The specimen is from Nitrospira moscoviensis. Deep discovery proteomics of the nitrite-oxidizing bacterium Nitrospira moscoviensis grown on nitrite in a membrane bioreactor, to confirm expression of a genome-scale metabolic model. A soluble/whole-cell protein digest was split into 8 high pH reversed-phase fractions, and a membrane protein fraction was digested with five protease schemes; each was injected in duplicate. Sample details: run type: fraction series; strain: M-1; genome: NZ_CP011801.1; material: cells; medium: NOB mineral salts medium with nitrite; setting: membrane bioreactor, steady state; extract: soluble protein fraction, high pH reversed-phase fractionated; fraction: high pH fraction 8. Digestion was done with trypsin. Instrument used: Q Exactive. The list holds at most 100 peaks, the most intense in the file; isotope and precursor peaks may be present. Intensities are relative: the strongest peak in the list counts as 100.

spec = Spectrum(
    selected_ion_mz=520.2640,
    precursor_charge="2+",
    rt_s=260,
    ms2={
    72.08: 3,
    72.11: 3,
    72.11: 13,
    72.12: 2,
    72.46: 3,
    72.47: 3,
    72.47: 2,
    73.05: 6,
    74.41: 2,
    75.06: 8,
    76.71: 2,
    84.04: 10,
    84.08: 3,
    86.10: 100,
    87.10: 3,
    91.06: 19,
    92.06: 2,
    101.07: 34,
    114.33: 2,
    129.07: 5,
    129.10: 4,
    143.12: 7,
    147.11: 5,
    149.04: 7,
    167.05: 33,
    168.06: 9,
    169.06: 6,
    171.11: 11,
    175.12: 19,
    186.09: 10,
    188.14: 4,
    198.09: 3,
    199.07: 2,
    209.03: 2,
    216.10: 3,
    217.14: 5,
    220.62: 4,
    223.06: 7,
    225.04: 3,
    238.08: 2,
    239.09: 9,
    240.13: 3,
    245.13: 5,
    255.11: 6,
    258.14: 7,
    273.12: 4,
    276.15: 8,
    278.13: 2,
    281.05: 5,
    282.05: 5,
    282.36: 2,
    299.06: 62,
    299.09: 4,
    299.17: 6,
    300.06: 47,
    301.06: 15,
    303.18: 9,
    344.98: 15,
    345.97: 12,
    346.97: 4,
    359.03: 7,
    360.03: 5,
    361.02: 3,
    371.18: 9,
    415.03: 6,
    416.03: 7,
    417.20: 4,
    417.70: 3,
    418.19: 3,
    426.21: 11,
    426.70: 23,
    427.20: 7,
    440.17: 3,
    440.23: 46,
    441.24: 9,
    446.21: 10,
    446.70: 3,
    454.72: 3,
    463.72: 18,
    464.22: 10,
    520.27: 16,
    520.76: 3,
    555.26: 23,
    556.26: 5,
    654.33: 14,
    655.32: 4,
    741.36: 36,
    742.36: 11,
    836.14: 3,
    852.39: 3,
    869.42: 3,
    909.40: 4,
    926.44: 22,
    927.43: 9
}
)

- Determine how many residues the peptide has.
  It contains 9 residues.

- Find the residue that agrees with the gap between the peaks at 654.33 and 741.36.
  Measured gap 87.03 versus residue mass 87.03: a match to serine (S).

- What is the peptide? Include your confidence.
  * IGQSVDHQR (very high)

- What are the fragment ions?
    72.08 imm(V)
  84.04 imm(Q-NH3)
  86.10 imm(L/I)
  87.10 imm(L/I) iso1
  101.07 imm(Q)
  143.12 a2+
  171.11 b2+
  175.12 y1+
  186.09 int GQ
  198.09 int QS-H2O
  216.10 int QS
  255.11 int GQS-H2O
  273.12 int GQS
  278.13 y4++
  299.17 b3+
  303.18 y2+
  371.18 y6++
  426.21 y7-H2O++
  426.70 y7-NH3++
  427.20 y7-NH3++ iso1
  440.23 y3+
  441.24 y3+ iso1
  454.72 y8-H2O++
  463.72 y8++
  464.22 y8++ iso1
  555.26 y4+
  556.26 y4+ iso1
  654.33 y5+
  741.36 y6+
  742.36 y6+ iso1
  852.39 y7-NH3+
  869.42 y7+
  926.44 y8+

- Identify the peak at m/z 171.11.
  The peak at m/z 171.11 is b2+: the first 2 residues (IG), charge 1+.

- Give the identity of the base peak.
  m/z 86.10: imm(L/I), the immonium ion of leucine or isoleucine.

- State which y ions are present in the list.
  y1, y2, y3, y4, y5, y6, y7 and y8.

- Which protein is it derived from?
  Ribonuclease G (rng, A0A0K2G8M1), residues 444 to 452.